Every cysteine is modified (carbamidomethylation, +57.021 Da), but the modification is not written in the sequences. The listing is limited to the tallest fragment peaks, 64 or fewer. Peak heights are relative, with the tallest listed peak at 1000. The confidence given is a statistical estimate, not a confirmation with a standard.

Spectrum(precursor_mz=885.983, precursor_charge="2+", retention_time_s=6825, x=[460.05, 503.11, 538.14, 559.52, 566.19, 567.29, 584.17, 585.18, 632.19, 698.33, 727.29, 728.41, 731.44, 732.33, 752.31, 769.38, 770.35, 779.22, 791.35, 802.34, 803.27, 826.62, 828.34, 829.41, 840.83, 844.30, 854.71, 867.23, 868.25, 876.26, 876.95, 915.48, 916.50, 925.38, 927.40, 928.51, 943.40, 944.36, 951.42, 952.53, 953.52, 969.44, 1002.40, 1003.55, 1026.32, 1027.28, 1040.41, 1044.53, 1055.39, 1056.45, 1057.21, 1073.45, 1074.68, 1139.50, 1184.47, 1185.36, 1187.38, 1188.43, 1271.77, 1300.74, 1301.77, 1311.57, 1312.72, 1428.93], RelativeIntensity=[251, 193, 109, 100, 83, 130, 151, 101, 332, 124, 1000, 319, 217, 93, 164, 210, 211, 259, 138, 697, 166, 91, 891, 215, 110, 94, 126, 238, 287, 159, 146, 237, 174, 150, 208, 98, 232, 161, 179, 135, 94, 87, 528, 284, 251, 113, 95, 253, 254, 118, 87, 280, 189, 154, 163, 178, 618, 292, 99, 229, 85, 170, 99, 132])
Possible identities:
  TLQQLNASIAVEGLDAK, probability 0.90
Chemical formula: C76H131N21O27; Protein match: Glycine betaine-binding protein YehZ (yehZ, P33362); Neutral mass: 1769.951 Da
Peaks accounted for: y(5) 503.11, b(5)-H2O 566.19, b(5)-NH3 567.29, b(5) 584.17, y(6) 632.19, b(6) 698.33, y(7) 731.44, y(7) M+1 732.33, b(7)-NH3 752.31, b(7) 769.38, y(8) 802.34, y(8) M+1 803.27, parent-H2O 2+ 876.95, y(9) 915.48, y(9) M+1 916.50, b(9)-H2O 951.42, b(9)-H2O M+1 952.53, b(9) 969.44, y(10) 1002.40, y(10) M+1 1003.55, b(10) 1040.41, y(11) 1073.45, b(11) 1139.50, y(12) 1187.38, y(12) M+1 1188.43, y(13) 1300.74, y(13) M+1 1301.77

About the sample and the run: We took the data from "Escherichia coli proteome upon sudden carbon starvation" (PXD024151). organism=Escherichia coli. The study compares the proteome of Escherichia coli in exponential growth in LB with cells that were suddenly shifted to carbon-free M9 salts for 4 hours. Each condition has two biological replicates, analysed label-free. Sample conditions: material: cells. enzyme=trypsin. Fragmentation was carried out by CID, with LTQ Orbitrap Elite as the instrument. MS2 resolution: low (0.5 m/z tolerance).